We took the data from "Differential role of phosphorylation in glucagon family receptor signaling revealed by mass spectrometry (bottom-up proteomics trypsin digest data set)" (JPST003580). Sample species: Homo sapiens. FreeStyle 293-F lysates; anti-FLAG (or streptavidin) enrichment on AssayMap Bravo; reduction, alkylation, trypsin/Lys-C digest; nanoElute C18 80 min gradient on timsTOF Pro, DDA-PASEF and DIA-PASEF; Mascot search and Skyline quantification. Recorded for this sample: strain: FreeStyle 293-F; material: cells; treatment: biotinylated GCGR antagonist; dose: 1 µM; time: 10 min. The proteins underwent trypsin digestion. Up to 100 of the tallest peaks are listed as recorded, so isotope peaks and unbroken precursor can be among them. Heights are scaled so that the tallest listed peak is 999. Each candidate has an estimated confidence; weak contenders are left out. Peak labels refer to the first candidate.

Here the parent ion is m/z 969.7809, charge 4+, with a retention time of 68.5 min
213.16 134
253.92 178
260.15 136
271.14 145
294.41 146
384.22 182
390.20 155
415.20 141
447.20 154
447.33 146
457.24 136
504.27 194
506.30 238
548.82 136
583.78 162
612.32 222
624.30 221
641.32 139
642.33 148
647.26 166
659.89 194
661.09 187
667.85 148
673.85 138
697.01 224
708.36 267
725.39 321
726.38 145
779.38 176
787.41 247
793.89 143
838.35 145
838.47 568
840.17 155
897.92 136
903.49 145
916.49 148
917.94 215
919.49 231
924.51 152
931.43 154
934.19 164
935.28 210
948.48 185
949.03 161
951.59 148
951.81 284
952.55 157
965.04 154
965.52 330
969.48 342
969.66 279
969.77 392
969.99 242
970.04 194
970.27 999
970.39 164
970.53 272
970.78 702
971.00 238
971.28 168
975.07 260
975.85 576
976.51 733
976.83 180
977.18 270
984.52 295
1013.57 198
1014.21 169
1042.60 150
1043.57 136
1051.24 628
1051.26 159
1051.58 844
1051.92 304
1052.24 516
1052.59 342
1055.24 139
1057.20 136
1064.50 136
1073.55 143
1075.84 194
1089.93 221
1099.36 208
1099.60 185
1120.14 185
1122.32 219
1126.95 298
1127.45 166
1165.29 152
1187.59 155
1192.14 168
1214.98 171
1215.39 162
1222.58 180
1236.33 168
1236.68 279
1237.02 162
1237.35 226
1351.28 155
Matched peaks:
y30+++ isotope: 1051.58
y30+++: 1051.24
y28+++: 975.85
b8: 838.47
prec++++: 969.77
prec-NH3++++: 965.52
b7: 725.39
y30+++ 2nd isotope: 1051.92
y32+++: 1126.95
b7-NH3: 708.36
b6: 612.32
y7-NH3: 624.30
b4: 384.22
y14++: 667.85
y7: 641.32
b19++: 1043.57
Sequences that fit: {"(cam)-LGGVNNILLPQGRPPVFQQPVIFLGADVTHPPAGDGK": "low, 40%"}